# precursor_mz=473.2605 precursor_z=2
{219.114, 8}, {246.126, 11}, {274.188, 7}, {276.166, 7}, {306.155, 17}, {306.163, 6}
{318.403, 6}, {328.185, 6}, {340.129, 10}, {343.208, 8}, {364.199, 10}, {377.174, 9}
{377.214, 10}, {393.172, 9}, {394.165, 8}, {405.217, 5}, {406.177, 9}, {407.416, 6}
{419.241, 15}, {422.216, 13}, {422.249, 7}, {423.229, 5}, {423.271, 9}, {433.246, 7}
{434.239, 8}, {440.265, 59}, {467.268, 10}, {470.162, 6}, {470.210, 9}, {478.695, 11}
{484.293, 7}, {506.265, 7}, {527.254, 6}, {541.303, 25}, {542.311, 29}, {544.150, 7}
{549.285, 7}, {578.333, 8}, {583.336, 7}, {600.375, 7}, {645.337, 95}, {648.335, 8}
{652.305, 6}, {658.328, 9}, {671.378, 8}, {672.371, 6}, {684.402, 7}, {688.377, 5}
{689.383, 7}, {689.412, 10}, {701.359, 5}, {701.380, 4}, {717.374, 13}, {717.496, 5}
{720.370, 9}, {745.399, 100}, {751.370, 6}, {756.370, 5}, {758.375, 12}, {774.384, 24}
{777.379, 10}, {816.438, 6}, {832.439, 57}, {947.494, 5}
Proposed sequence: LSGFTPPAR
Probability correct: 0.99
Modifications: none; Calculated mass: 944.5080 Da; Precursor error: -1.6 ppm; Matched intensity: 33%; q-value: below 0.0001; Protein: DUF1214 domain-containing protein (BruAb1_0603, Q57EF3); Protein positions: 95-103; Protein's organism: Brucella abortus; Measured neutral mass: 944.506 Da; Stretches of unproven order: P7-R9
What each peak is:
- 343.21: y3
- 364.20: y7-18^2+
- 405.22: b4
- 423.23: y4-17
- 440.27: y4
- 506.27: b5
- 541.30: y5
- 688.38: y6
- 745.40: y7
- 832.44: y8

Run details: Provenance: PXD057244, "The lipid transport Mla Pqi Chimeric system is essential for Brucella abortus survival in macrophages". Source species: Brucella abortus. The study characterises Mpc, a lipid transport complex with homology to the Mla and Pqi systems, in Brucella abortus, looking at its roles in envelope stress tolerance, macrophage survival and outer membrane vesicle lipid composition. This proteomics dataset is a Strep-tag pull-down of MpcA from a strain carrying chromosomal MpcA-StrepTag, used to identify its interaction partners. Recorded for this sample: material: cell lysate; extract: Strep-tag affinity pull-down of MpcA (MagStrep XT beads). Proteolytic enzyme: trypsin. Data were collected on timsTOF Pro.